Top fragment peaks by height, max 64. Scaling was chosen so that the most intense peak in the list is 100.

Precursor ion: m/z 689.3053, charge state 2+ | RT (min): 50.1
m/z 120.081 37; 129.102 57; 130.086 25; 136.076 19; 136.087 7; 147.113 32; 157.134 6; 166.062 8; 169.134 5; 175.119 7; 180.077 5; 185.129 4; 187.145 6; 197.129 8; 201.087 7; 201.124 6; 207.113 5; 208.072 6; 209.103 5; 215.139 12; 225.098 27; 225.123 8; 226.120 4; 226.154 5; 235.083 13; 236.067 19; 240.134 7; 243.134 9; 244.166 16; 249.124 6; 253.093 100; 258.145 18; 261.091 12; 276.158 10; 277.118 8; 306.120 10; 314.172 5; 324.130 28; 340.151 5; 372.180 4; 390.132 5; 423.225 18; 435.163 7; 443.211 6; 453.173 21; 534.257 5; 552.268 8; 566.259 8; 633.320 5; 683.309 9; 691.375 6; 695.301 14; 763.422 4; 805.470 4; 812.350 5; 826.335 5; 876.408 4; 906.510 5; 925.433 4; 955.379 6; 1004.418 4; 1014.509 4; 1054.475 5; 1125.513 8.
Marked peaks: 253.093 (b2) | 129.102 (y1-H2O) | 120.081 (Imm-F) | 147.113 (y1) | 324.130 (b3) | 225.098 (a2) | 130.086 (y1-NH3) | 453.173 (b4) | 258.145 (y2-H2O) | 423.225 (y3) | 695.301 (b6) | 235.083 (b2-H2O) | 215.139 (int. EI-CO) | 261.091 (int. EM) | 276.158 (y2) | 306.120 (b3-H2O) | 243.134 (int. EI) | 683.309 (y5) | 566.259 (b5) | 1125.513 (y9) | 225.123 (int. EI-H2O) | 277.118 (int. EF) | 552.268 (y4) | 435.163 (b4-H2O) | 201.087 (int. AE) | 955.379 (b8) | 443.211 (int. AEIE) | 249.124 (int. EF-CO) | 812.350 (y6) | 534.257 (y4-H2O) | 826.335 (b7) | 1054.475 (y8) | 390.132 (int. EME) | 314.172 (int. AEI) | 209.103 (int. HA) | 925.433 (y7) | 372.180 (int. EIE)
What it could be:
  DHAEIEMEFEK [0.99]
PTMs: none; Chemical formula: C59H88N14O22S; Share of listed intensity explained: 76%; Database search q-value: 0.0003; From protein: Phospholipase C/D domain-containing protein (TDE_1263, Q73N92); Location: 100-110; Measured neutral mass: 1376.596 Da; Order not shown by the fragments: D1-H2

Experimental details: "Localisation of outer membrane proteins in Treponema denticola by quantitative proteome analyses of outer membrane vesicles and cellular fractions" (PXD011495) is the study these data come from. This sample is of Treponema denticola ATCC 35405 origin. Sample conditions: strain: ATCC 35405. Protein cleavage by trypsin. Peptides were fragmented with HCD and the spectra were recorded on Q Exactive.